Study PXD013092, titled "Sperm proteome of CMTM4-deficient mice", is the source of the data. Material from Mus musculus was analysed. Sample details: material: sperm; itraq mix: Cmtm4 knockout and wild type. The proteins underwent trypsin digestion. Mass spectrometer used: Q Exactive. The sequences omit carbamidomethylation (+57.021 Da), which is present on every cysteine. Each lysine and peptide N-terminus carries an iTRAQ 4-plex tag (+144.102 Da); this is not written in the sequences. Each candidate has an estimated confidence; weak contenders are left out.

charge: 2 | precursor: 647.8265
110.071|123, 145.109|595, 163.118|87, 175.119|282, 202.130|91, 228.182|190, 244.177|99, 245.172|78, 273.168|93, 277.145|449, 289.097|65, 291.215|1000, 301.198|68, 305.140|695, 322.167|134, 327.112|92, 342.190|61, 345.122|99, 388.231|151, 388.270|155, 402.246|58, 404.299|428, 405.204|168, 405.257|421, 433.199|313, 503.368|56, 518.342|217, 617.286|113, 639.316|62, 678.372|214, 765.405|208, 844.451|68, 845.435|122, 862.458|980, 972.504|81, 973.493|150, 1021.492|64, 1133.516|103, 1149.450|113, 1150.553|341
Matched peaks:
| m/z | ion |
|---|---|
| 145.109 | intact tag |
| 277.145 | a1 |
| 291.215 | y1 |
| 305.140 | b1 |
| 327.112 | PSC-H2O internal |
| 345.122 | PSC internal |
| 388.231 | y2-NH3 |
| 405.204 | a2 |
| 405.257 | y2 |
| 433.199 | b2 |
| 518.342 | y3 |
| 617.286 | b4 |
| 639.316 | prec-NH3 2+ |
| 678.372 | y4 |
| 765.405 | y5 |
| 844.451 | y6-H2O |
| 845.435 | y6-NH3 |
| 862.458 | y6 |
| 972.504 | y7-H2O |
| 973.493 | y7-NH3 |
Likeliest peptide: CQPSCLNK [firm]
PTMs: only the fixed ones
Theoretical neutral mass: 1293.6413 Da
Mass error: -2.2 ppm
Share of listed intensity explained: 70%
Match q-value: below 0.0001
Protein match: Late cornified envelope-like proline-rich protein 1 (Lelp1, Q9DAE3)
Protein's organism: Mus musculus
Precursor neutral mass: 1293.638 Da
Order not fixed by the main ion series: none